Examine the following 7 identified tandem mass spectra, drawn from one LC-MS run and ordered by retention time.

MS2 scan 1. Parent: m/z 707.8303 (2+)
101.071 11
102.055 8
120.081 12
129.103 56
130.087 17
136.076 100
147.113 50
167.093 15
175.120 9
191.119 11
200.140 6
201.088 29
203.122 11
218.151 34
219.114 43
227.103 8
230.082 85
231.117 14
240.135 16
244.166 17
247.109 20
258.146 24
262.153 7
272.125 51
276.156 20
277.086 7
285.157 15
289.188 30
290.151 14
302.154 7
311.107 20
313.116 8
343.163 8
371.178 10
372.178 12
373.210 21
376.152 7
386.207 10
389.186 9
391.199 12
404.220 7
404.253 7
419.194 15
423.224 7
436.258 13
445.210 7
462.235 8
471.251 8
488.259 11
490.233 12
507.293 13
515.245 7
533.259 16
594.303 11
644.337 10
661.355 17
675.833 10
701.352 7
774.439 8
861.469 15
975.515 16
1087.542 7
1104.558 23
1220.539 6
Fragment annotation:
101.071  immonium Q
102.055  immonium E
129.103  y1-18
130.087  y1-17
136.076  immonium Y
147.113  y1
247.109  b2-64
258.146  y2-18
276.156  y2
311.107  b2
376.152  b3-64
386.207  y3-18
404.220  y3
488.259  y8^2
515.245  y4-18
533.259  y4
661.355  y5
675.833  prec-64^2
774.439  y6
861.469  y7
975.515  y8
1104.558  y9
Sequence: YM(ox)ENSLKEQEK (prob. 99%)

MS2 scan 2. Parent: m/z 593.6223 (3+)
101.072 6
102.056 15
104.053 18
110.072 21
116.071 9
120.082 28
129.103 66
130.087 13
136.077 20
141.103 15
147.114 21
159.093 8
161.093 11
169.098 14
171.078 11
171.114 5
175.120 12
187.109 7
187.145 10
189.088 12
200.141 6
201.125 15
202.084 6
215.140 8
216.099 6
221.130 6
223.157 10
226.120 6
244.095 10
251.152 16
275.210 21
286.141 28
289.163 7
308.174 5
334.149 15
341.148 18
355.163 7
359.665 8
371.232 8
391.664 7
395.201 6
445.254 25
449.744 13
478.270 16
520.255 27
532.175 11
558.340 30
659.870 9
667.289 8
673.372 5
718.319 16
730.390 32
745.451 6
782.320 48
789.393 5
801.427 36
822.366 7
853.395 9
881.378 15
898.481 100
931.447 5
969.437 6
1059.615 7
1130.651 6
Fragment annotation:
104.053  immonium M
110.072  immonium H
141.103  int. PA-28
169.098  int. PA
171.114  int. LG
175.120  y1
223.157  a2
226.120  int. PAG
244.095  int. AGD
251.152  b2
286.141  int. GDI
289.163  y3
308.174  b3
334.149  b6^2
341.148  int. PAGD
391.664  b7^2
445.254  y5
449.744  y10^2
520.255  b5
558.340  y6
667.289  b6
673.372  y7
718.319  b7-64
730.390  y8
782.320  b7
801.427  y9
898.481  y10
Sequence: HLGPDM(ox)DVPAGDIGVGGR (prob. 99%)

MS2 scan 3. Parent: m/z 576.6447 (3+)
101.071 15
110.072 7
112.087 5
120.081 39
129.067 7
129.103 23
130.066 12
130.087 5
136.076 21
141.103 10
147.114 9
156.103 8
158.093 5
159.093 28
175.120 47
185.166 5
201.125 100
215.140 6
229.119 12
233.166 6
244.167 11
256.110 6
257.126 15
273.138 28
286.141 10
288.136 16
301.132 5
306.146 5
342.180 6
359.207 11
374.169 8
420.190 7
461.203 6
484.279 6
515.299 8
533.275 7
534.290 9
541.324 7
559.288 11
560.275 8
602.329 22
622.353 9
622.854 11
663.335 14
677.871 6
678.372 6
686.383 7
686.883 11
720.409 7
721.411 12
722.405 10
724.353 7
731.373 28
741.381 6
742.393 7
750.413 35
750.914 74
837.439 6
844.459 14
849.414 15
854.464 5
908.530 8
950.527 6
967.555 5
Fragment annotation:
101.071  immonium Q
110.072  immonium H
112.087  immonium R-17
136.076  immonium Y
158.093  y1-17
175.120  y1
201.125  a2
229.119  b2
257.126  int. GAQ
286.141  b3
420.190  int. GAQY
484.279  y8^2
622.353  y10^2
622.854  y10^2 M+1
677.871  y11-17^2
678.372  y11-17^2 M+1
686.383  y11^2
686.883  y11^2 M+1
724.353  y6-17
741.381  y6
750.413  y13^2
837.439  y7-17
854.464  y7
950.527  y8-17
967.555  y8
Sequence: DIGAQYIIIGHSERR (prob. 99%)

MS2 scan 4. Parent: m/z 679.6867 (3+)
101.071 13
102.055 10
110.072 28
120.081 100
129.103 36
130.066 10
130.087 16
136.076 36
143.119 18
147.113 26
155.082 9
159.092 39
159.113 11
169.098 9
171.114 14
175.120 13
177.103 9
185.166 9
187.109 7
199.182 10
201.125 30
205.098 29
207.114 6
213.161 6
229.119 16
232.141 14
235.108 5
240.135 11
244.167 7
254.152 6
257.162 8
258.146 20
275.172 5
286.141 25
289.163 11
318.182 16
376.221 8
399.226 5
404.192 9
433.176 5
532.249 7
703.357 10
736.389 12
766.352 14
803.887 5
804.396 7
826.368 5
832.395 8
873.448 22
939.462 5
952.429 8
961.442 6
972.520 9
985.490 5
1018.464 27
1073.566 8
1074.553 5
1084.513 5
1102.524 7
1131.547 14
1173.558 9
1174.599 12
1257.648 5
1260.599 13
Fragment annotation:
101.071  immonium Q
110.072  immonium H
120.081  immonium F
129.103  y1-18
130.087  y1-17
147.113  y1
177.103  a2
205.098  b2
257.162  y2-18
258.146  y2-17
275.172  y2
286.141  int. LDG
318.182  b3
376.221  y3
399.226  int. GILD
433.176  int. DGLM(ox)
736.389  y7
803.887  y15^2
873.448  y8
972.520  y9
1073.566  y10
1174.599  y11
1257.648  y12-64
Sequence: FGILDGLM(ox)TTVHSTTATQK (prob. 99%)

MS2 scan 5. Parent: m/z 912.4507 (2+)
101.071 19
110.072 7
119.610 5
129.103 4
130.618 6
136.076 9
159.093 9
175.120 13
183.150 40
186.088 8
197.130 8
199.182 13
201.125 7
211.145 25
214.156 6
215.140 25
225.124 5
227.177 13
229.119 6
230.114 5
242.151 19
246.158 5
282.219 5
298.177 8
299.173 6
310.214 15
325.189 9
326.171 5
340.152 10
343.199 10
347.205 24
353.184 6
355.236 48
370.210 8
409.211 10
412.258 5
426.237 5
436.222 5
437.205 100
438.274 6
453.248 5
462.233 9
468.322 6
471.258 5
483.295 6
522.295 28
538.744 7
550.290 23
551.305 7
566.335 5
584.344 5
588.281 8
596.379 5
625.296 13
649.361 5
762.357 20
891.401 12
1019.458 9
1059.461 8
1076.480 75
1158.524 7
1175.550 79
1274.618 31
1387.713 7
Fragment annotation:
101.071  immonium Q
110.072  immonium H
136.076  immonium Y
175.120  y1
183.150  int. PL-28
186.088  int. GQ
197.130  a2
201.125  int. LD-28
211.145  int. PL
225.124  b2
229.119  int. LD
246.158  y2
310.214  int. PLV
326.171  int. LDP
340.152  b3
347.205  y3
409.211  a4
437.205  b4
462.233  y4
522.295  a5
538.744  y9^2
550.290  b5
588.281  y10^2
625.296  y5
649.361  b6
762.357  y6
891.401  y7
1019.458  y8
1059.461  y9-17
1076.480  y9
1158.524  y10-17
1175.550  y10
1274.618  y11
1387.713  y12
Sequence: (pyro)-QLDPLVVGQEHYDTAR (prob. 99%)

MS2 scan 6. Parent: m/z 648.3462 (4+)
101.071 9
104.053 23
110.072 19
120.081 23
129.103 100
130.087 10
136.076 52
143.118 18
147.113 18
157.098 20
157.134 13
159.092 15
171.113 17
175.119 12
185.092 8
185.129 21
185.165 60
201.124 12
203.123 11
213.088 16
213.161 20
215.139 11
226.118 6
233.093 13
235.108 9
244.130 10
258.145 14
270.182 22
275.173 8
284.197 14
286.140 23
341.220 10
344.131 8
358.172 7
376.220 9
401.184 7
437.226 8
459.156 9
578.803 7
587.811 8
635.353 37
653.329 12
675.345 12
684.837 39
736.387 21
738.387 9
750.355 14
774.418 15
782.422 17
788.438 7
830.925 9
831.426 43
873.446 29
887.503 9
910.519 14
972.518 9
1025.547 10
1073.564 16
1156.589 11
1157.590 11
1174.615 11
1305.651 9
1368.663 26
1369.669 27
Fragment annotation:
101.071  immonium Q
104.053  immonium M
110.072  immonium H
120.081  immonium F
129.103  y1-18
130.087  y1-17
147.113  y1
185.165  a2
213.161  b2
258.145  y2-17
275.173  y2
284.197  int. GIL
286.140  int. LDG
358.172  int. NDK
376.220  y3
437.226  y8^2
578.803  y11-18^2
587.811  y11^2
653.329  y12^2
736.387  y7
738.387  y14^2
774.418  b7
873.446  y8
887.503  b8
972.518  y9
1073.564  y10
1157.590  y11-17
1174.615  y11
1305.651  y12
Sequence: VLNDKFGILDGLMTTVHSTTATQK (prob. 99%)

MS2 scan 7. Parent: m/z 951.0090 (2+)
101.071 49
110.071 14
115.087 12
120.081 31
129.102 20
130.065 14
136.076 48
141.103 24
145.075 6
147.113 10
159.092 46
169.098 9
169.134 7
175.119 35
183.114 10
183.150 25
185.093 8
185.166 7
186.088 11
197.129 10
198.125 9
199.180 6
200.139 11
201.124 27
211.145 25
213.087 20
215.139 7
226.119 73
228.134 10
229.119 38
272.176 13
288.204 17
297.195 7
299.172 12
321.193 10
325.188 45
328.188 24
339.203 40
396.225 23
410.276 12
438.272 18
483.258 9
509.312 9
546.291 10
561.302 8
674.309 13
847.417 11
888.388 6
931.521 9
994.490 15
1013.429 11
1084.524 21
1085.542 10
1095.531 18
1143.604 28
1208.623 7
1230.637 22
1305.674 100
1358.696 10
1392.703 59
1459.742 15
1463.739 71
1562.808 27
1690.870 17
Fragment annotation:
101.071  immonium Q
120.081  immonium F
175.119  y1
183.150  a2
185.093  int. SP
197.129  int. LT-18
198.125  int. PQ-28
200.139  int. QV-28
211.145  b2
215.139  int. LT
226.119  int. PQ
228.134  int. QV
288.204  y2
299.172  int. QVA
321.193  b3-18
325.188  int. PQV
339.203  b3
396.225  int. PQVA
410.276  a4
438.272  b4
483.258  int. PQVAS
509.312  b5
546.291  y4
847.417  y7
994.490  y8
1095.531  y9
1208.623  y10
1305.674  y11
1392.703  y12
1463.739  y13
1562.808  y14
1690.870  y15
Sequence: LPQVASPLTFATEEEIR (prob. 99%)

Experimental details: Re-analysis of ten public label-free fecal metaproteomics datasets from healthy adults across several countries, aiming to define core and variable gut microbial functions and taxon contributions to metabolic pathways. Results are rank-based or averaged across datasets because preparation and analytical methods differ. Sample conditions: organism: human gut metagenome; material: feces; clinical group: healthy. Proteolysis: trypsin. How were the spectra acquired? On orbitrap, using HCD.